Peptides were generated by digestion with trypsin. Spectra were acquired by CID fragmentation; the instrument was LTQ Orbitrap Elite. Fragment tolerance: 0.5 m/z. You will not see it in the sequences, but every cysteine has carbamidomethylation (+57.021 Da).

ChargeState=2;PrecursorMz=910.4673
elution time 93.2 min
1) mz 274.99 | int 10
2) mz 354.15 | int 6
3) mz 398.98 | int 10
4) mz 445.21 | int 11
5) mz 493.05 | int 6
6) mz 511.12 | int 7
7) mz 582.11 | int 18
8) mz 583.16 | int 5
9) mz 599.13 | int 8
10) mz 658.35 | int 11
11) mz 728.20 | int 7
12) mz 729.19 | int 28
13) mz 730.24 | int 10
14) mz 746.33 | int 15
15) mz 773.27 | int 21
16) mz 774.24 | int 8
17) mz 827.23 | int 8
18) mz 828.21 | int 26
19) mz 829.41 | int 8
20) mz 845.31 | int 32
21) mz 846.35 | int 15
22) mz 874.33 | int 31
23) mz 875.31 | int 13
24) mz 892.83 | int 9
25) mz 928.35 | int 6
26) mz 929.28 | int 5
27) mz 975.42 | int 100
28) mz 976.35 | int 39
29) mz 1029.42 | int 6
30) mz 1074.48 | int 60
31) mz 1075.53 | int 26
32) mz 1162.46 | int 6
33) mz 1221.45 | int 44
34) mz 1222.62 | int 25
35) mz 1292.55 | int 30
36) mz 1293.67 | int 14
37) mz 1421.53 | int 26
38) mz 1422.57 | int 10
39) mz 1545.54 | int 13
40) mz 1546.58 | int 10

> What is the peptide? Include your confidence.
AGGNVEAFVTTDNVAVGAK (confident)

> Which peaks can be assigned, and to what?
* 274.99 = y3
* 445.21 = y5
* 658.35 = y7
* 773.27 = y8
* 874.33 = y9
* 975.42 = y10
* 1074.48 = y11
* 1221.45 = y12
* 1292.55 = y13
* 1421.53 = y14
* 398.98 = b5
* 599.13 = b7
* 746.33 = b8
* 845.31 = b9
* 1162.46 = b12
* 1545.54 = b16
* 511.12 = b6-NH3
* 582.11 = b7-NH3
* 728.20 = b8-H2O
* 729.19 = b8-NH3
* 827.23 = b9-H2O
* 828.21 = b9-NH3
* 928.35 = b10-H2O
* 1029.42 = b11-H2O
* 583.16 = b7-NH3 M+1
* 730.24 = b8-NH3 M+1
* 774.24 = y8 M+1
* 875.31 = y9 M+1
* 976.35 = y10 M+1
* 1075.53 = y11 M+1
* 1222.62 = y12 M+1
* 1293.67 = y13 M+1
* 1422.57 = y14 M+1
* 1546.58 = b16 M+1

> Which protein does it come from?
D-allose-binding periplasmic protein (alsB, P39265), residues 125 to 143.